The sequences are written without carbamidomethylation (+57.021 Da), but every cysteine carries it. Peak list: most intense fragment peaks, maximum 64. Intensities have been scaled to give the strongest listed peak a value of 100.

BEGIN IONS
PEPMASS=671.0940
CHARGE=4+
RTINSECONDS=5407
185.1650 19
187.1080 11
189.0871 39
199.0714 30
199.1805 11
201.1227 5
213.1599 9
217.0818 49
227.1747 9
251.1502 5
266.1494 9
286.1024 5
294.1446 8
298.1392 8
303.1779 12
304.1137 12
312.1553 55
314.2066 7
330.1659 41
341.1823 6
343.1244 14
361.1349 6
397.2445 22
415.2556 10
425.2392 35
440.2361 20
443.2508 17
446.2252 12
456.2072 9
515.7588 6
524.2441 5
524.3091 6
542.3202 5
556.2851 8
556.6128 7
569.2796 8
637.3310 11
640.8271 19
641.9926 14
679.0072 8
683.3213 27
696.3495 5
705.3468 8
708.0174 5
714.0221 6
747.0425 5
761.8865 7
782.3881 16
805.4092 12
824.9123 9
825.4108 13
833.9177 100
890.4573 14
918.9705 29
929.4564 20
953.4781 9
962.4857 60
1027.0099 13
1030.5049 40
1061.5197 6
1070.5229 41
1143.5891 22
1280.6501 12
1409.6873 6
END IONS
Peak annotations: 303.1779 (y(3) +GAR); 440.2361 (y(4) +H); 569.2796 (y(5) +E); 683.3213 (y(6) +N); 782.3881 (y(7) +V); 929.4564 (y(8) +F); 1030.5049 (y(9) +T); 515.7588 (y(9)^2+); 1143.5891 (y(10) +L); 1280.6501 (y(11) +H); 640.8271 (y(11)^2+); 1409.6873 (y(12) +E); 705.3468 (y(12)^2+); 761.8865 (y(13)^2+ +L); 805.4092 (y(14)^2+ +S); 833.9177 (y(15)^2+ +G); 556.2851 (y(15)^3+); 890.4573 (y(16)^2+ +I); 918.9705 (y(17)^2+ +G); 962.4857 (y(18)^2+ +S); 641.9926 (y(18)^3+); 1027.0099 (y(19)^2+ +E); 1070.5229 (y(20)^2+ +S); 714.0221 (y(20)^3+); 747.0425 (y(21)^3+ +V); 217.0818 (b(2) +ES); 330.1659 (b(3) +L); 443.2508 (b(4) +L); 542.3202 (b(5) +V); 696.3495 (y(12)-H2O^2+); 824.9123 (y(15)-H2O^2+); 825.4108 (y(15)-NH3^2+); 953.4781 (y(18)-H2O^2+); 1061.5197 (y(20)-H2O^2+); 199.0714 (b(2)-H2O); 312.1553 (b(3)-H2O); 425.2392 (b(4)-H2O); 524.3091 (b(5)-H2O); 189.0871 (a(2)); 415.2556 (a(4)); 185.1650 (int LV-CO); 187.1080 (int VS); 199.1805 (int LL-CO); 201.1227 (int SL); 213.1599 (int LV); 227.1747 (int LL); 251.1502 (int HL); 286.1024 (int SES-H2O); 304.1137 (int SES); 314.2066 (int SLL); 361.1349 (int SESG)
Candidates, best first: {"ESLLVSESGIGSLEHLTFVNEHGAR": "99%"}
Modifications: none
Precursor error: +0.5 ppm
Explained intensity: 89%
Cleavages seen: 21 of 24
Organism: Bacillus subtilis
Precursor neutral mass: 2680.347 Da
Residues whose order the peaks leave open: E1-S2, G23-R25

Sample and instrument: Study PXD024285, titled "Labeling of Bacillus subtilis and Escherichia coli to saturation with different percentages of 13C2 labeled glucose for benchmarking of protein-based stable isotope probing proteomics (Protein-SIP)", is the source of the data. The study covers Escherichia coli and Bacillus subtilis subsp. subtilis 6051-HGW. Sample details: strain: ATCC 6051; material: cells; medium: Bacillus minimal medium with glucose; treatment: glucose-2-13C labeling; dose: 0% 13C2 glucose (natural abundance). Enzymatic digestion was performed using trypsin. Acquisition: HCD on Q Exactive Plus.